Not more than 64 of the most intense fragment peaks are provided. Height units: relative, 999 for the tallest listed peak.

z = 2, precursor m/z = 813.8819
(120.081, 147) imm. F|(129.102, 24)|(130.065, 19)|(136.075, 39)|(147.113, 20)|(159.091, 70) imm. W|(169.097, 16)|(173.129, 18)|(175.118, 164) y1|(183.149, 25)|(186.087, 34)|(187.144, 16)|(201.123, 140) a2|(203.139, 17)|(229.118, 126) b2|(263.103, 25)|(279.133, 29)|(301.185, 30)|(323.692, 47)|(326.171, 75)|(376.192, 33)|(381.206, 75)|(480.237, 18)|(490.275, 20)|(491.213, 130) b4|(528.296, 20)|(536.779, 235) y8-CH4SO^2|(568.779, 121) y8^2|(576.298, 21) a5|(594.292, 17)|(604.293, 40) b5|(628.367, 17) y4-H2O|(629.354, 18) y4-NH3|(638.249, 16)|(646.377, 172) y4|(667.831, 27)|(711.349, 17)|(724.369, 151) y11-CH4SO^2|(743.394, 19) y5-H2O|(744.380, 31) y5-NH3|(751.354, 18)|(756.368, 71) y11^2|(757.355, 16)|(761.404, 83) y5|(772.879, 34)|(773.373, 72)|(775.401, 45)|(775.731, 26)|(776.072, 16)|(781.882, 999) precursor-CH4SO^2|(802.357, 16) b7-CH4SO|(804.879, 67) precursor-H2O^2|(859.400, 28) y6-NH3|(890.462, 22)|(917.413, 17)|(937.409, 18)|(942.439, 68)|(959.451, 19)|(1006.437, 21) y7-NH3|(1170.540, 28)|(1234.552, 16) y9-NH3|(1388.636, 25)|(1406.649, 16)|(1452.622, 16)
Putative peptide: DLFDIM(+15.99)DDW(+15.99)LRR 0.70

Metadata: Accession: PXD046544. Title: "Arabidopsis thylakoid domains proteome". Organism(s): Arabidopsis thaliana. Sample details: strain: Col-0; genotype: wild type; material: thylakoid grana fraction. Digestion enzyme: trypsin. For these measurements the instrument was Q Exactive and fragmentation was done by HCD.